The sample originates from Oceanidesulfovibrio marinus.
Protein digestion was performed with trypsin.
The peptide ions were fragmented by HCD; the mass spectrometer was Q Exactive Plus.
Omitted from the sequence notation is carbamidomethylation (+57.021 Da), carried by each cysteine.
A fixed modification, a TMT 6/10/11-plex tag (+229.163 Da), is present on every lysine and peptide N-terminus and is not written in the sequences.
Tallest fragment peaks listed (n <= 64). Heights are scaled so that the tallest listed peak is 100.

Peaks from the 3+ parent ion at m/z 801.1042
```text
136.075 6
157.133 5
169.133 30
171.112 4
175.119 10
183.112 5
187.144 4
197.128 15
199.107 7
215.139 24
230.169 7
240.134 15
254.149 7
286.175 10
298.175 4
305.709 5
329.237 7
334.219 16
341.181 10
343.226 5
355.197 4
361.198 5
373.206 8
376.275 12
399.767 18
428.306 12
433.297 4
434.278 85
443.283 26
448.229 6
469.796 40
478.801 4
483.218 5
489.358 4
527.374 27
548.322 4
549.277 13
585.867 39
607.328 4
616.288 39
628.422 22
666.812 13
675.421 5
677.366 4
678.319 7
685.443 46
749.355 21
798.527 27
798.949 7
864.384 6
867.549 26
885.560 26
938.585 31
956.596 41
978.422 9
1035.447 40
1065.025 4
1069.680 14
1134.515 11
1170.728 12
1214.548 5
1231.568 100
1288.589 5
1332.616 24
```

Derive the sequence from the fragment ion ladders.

The precursor appears at m/z 801.1042 with charge 3+; its neutral mass is 2400.291 Da.

y ladder (C-terminus first), start = water + proton (19.018):
y1 175.119: +156.101 = R
y2 361.198: +186.079 = W
y3 448.229: +87.031 = S
y4 549.277: +101.048 = T
y5 678.319: +129.042 = E
y6 749.355: +71.036 = A
y7 864.384: +115.029 = D
y8 978.422: +114.038 = N
y9 1035.447: +57.025 = G
y10 1134.515: +99.068 = V
y11 1231.568: +97.053 = P
y12 1332.616: +101.048 = T
Taking the last y ion from MH+ leaves 1068.68 = unidentified residues

The b-ion series, read from the N-terminus, with a start of 1.007 (one proton):
b1 329.237: +328.230 = V with the terminal +229.16
b2 428.306: +99.069 = V
b3 527.374: +99.068 = V
b4 628.422: +101.048 = T
b5 685.443: +57.021 = G
b6 798.527: +113.084 = L/I
b7 885.560: +87.033 = S
b8 956.596: +71.036 = A
b9 1069.680: +113.084 = L/I
b10 1170.728: +101.048 = T

Peptide match VVVTGLSAITPVGNDAETSWR; calc. mass 2400.285 Da. The mass differences alone cannot distinguish L from I.

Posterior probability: 0.99
Peak labels: internal PV-CO 169.13; internal GL 171.11; y1 175.12; internal IT-CO 187.14; internal PV 197.13; internal TP 199.11; internal IT 215.14; whole tag 230.17; internal PVG 254.15; internal AIT 286.18; internal TPV 298.18; b1 329.24; internal TPVG 355.20; y2 361.20; internal SAIT 373.21; b2 428.31; y3 448.23; internal PVGND 483.22; b3 527.37; y4 549.28; y11++ 616.29; b4 628.42; y12++ 666.81; y5 678.32; b5 685.44; y6 749.36; b6 798.53; y7 864.38; b7-H2O 867.55; b7 885.56; b8-H2O 938.59; b8 956.60; y8 978.42; y9 1035.45; b9 1069.68; y10 1134.52; b10 1170.73; y11-NH3 1214.55; y11 1231.57; y12 1332.62